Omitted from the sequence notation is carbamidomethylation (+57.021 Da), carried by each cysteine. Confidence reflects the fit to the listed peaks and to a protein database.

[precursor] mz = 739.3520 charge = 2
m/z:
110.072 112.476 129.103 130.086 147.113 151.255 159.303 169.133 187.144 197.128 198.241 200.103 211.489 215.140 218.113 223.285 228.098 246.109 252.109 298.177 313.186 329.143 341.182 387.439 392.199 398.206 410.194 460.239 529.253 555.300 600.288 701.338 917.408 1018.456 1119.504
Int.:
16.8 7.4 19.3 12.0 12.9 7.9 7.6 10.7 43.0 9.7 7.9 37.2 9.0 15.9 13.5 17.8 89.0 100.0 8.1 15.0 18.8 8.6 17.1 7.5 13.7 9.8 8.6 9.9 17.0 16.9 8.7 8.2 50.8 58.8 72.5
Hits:
* SGTLTTSETAHNMK - 99%
Mods: none; Chemical formula: C59H100N18O24S; Matched intensity: 76%; Cleavages seen: 9 of 13; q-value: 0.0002; Protein match: Elongation factor 2 (SMACR_00852, A0A8S9A7J5); Residues: 467-480; Taxon: Sordaria macrospora; Precursor neutral mass: 1476.689 Da; Residues the ladder does not order: S1-T3, S7-E8, N12-M13
Fragment ions:
246.109,b3+
228.098,b3-H2O+
1119.504,y10+
1018.456,y9+
917.408,y8+
187.144,int. TL-CO
129.103,y1-H2O+
341.182,b4-H2O+
529.253,y4+
110.072,Imm-H
215.140,int. TL
392.199,y3+
218.113,a3+
147.113,y1+
130.086,y1-NH3+
460.239,b5+
197.128,int. TL-H2O
600.288,y5+
701.338,y6+
252.109,int. HN

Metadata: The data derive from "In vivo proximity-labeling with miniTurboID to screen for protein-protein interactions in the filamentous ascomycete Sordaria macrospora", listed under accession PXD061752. Sample: Sordaria macrospora. The sample: material: mycelium, biotin affinity-enriched proteins; medium: Biomalt maize medium. Proteolysis: trypsin. The peptides were measured on Q Exactive HF. The peak lists were processed by MaxQuant, which moves fragments of known charge to their 1+ m/z.